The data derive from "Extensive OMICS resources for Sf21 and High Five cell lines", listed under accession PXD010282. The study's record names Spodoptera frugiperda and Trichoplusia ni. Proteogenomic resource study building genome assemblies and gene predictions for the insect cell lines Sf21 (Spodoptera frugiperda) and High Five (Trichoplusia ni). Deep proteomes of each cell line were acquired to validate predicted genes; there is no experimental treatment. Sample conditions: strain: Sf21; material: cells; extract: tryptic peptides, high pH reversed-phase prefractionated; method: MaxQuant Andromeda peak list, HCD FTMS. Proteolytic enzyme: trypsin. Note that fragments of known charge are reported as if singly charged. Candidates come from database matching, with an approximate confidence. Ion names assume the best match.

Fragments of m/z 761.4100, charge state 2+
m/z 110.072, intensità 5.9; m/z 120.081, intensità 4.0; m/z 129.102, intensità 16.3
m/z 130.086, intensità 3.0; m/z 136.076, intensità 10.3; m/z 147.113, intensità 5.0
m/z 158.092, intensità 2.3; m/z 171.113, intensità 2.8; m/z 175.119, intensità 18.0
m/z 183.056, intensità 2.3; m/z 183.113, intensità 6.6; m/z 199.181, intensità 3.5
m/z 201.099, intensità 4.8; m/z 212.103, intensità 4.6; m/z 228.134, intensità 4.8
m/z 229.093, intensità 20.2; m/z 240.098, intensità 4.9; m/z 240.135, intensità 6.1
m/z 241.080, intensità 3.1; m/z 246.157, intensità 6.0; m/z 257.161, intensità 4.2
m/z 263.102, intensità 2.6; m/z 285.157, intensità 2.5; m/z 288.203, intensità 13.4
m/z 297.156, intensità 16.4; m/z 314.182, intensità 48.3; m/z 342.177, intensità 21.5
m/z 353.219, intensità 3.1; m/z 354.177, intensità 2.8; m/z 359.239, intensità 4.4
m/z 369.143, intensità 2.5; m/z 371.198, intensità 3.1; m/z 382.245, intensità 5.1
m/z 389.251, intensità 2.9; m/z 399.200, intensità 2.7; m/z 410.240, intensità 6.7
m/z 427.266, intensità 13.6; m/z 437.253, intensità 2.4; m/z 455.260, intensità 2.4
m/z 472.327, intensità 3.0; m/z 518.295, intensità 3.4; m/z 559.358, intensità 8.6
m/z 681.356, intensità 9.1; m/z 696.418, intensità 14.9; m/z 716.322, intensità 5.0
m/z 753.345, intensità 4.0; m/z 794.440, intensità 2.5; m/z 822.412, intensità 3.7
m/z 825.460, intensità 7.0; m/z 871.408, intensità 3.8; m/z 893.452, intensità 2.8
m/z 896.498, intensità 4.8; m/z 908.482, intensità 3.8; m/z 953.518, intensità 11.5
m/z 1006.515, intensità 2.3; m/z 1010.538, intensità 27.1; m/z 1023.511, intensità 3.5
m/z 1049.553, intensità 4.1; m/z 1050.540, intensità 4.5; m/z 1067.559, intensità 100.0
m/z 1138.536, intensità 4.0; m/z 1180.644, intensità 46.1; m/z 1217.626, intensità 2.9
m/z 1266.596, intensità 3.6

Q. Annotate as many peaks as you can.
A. immonium H 110.072 | y1-NH3 158.092 | internal-GL 171.113 | y1 175.119 | a4 201.099 | internal-GGL 228.134 | b4 229.093 | y2 246.157 | internal-GGGL 285.157 | a5 314.182 | b5 342.177 | y3 359.239 | a6 427.266 | b6-H2O 437.253 | b6 455.260 | y4 472.327 | y5 559.358 | y6 696.418 | y7 825.460 | y8 896.498 | y9 953.518 | y10 1010.538 | y11-H2O 1049.553 | y11-NH3 1050.540 | y11 1067.559 | y12 1180.644

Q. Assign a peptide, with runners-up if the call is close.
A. GGGGLLGGGAEHSLLAR 0.99

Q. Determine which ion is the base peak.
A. The signal at m/z 1067.559 corresponds to y11, namely the last 11 residues (GGGAEHSLLAR), charge 1+.